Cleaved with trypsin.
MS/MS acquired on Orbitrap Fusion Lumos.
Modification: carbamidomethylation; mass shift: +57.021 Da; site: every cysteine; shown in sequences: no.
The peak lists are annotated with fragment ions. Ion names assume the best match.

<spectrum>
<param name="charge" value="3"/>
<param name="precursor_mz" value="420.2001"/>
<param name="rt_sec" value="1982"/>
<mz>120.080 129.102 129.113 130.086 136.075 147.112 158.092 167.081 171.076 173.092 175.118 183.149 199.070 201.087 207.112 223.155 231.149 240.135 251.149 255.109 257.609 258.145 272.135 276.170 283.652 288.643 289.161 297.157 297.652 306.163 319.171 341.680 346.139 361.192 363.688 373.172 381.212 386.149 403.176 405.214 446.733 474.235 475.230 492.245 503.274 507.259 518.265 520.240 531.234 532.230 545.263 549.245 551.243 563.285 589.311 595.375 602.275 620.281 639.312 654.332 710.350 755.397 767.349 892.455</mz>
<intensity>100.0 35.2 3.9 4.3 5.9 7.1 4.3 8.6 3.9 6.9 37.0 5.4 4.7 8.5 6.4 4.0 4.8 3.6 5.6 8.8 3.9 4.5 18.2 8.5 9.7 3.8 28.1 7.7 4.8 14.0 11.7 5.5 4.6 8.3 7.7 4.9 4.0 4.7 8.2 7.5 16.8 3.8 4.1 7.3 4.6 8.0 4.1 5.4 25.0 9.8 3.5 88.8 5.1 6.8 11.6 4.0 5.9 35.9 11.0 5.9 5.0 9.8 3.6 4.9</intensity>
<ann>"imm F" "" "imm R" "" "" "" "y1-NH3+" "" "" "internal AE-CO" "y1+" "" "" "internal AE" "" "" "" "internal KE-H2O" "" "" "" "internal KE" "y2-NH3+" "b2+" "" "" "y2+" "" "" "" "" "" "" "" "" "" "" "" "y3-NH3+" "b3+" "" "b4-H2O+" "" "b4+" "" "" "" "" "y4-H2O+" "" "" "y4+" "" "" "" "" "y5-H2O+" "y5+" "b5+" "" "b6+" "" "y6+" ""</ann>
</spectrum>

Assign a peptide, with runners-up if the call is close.
FKESFAEMNR
Posterior probability: 98%
Runners-up: none found

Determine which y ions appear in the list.
y1, y2, y4, y5 and y6.